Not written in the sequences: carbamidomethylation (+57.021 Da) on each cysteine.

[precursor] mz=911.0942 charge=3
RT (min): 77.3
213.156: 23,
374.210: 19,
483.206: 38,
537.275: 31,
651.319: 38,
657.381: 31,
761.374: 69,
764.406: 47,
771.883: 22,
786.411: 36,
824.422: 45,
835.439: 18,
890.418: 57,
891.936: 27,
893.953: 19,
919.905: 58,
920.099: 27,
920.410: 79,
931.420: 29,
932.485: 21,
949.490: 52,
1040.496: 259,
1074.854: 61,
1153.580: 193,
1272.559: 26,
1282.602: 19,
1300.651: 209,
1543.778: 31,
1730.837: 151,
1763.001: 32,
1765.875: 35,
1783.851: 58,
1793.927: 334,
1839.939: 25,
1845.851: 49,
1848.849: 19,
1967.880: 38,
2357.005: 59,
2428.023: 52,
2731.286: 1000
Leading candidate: IVLASGDVEECIYDSMNALNYAQR, highly likely, 90%
Chemical formula: C116H183N31O41S2
Calculated mass: 2730.2629 Da
Precursor error: -0.8 ppm
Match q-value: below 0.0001
Protein: 2-oxoglutarate synthase subunit KorA (CPM_1378, A0A1N5VI61)
Protein positions: 378-401
Neutral mass: 2730.261 Da
Order taken from the database: I1-V2, L3-Y13, D14-M16, A22-R24
Explained peaks: 213.156 is b2 | 374.210 is y3 | 537.275 is y4 | 651.319 is y5 | 764.406 is y6 | 835.439 is y7 | 949.490 is y8 | 1282.602 is y11 | 1967.880 is b18

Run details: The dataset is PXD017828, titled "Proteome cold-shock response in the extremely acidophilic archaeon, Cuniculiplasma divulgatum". The sample under study is from Cuniculiplasma divulgatum. The sample: strain: S5 (JCM 30642T); material: cells; medium: modified DSMZ medium 88. The peptides result from digestion with trypsin.